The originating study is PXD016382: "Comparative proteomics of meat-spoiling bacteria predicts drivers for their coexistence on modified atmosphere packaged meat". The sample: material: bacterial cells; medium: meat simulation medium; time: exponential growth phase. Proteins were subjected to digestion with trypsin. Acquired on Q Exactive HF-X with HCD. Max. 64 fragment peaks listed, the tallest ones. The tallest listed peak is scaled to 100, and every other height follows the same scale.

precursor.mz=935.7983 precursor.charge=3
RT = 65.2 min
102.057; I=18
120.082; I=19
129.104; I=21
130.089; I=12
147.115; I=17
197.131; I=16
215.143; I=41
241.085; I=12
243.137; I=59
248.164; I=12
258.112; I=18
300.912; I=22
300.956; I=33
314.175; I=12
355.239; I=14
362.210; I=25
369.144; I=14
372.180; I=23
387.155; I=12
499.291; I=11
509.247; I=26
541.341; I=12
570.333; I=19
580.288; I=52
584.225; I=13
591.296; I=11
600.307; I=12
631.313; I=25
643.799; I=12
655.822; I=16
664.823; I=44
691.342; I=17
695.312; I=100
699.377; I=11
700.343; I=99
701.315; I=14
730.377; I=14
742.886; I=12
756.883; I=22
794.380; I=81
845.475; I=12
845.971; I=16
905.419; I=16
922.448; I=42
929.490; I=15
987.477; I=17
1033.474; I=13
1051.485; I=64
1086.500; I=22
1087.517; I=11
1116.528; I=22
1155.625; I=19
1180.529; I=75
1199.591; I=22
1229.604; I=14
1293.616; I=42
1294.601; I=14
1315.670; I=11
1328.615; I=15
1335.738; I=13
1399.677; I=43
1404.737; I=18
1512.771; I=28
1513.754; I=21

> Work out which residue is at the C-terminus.
K, that is, lysine.

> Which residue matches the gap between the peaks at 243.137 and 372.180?
A gap of 129.043 fits glutamate (E), residue mass 129.043.

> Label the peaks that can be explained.
147.115 [y1 +K], 248.164 [y2 +T], 362.210 [y3 +N], 509.247 [y4 +M[+15.9949]], 580.288 [y5 +A], 695.312 [y6 +D], 794.380 [y7 +V], 922.448 [y8 +Q], 1051.485 [y9 +E], 1180.529 [y10 +E], 1293.616 [y11 +L], 243.137 [b2 +EI], 372.180 [b3 +E], 701.315 [b6 +DDV], 1086.500 [b9 +EKQ], 1199.591 [b10 +I], 600.307 [b10++], 664.823 [b11++ +E], 1399.677 [b12 +A], 700.343 [b12++], 1512.771 [b13 +I], 756.883 [b13++], 129.104 [y1-H2O], 130.089 [y1-NH3], 631.313 [y6-CH4SO], 905.419 [y8-NH3], 1033.474 [y9-H2O], 1116.528 [y10-CH4SO], 730.377 [y13-H2O++], 584.225 [b5-H2O], 591.296 [b10-H2O++], 655.822 [b11-H2O++], 691.342 [b12-H2O++], 102.057 [a1], 215.143 [a2], 258.112 [int(EQ)], 314.175 [int(IEA)], 369.144 [int(EEQ-H2O)], 387.155 [int(EEQ)], 499.291 [int(EKQI)]

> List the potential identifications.
EIEDDVEKQIEAILEEQVDAM[+15.9949]NTK
Conf.: 0.99

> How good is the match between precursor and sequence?
By calculation the m/z is 935.7831, which means an error of +16.3 ppm.